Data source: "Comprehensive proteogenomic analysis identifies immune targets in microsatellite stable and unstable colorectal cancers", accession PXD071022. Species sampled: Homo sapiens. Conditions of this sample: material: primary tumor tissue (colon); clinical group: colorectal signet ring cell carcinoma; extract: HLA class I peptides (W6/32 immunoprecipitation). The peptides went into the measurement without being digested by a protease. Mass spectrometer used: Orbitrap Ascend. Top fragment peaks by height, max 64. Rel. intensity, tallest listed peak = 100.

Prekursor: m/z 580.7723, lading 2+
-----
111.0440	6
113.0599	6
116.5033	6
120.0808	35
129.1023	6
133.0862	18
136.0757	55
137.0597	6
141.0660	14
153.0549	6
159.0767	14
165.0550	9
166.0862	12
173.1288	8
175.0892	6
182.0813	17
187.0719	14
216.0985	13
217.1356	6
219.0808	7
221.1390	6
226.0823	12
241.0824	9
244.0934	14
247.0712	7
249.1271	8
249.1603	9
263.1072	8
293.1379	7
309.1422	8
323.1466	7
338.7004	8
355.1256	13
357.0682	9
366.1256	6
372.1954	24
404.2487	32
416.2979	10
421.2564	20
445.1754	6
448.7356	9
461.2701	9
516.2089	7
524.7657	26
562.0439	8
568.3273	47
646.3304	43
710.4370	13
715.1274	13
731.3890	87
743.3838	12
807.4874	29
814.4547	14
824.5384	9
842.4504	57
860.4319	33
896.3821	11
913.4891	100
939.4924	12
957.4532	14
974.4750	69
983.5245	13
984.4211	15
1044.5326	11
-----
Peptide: GENEYFRVF
How sure: 0.99
Modifications: none
Calculated monoisotopic mass: 1159.5298 Da
Error: +0.2 ppm
Bonds covered: 6 of 8
Organism: Homo sapiens
Neutral mass: 1159.530 Da
Order taken from the database: G1-E2, R7-V8
Interpreted peaks: 120.0808 = imm. F, 136.0757 = imm. Y, 159.0767 = a2, 166.0862 = y1, 187.0719 = b2, 421.2564 = y3, 568.3273 = y4, 731.3890 = y5, 860.4319 = y6, 957.4532 = y7-NH3, 974.4750 = y7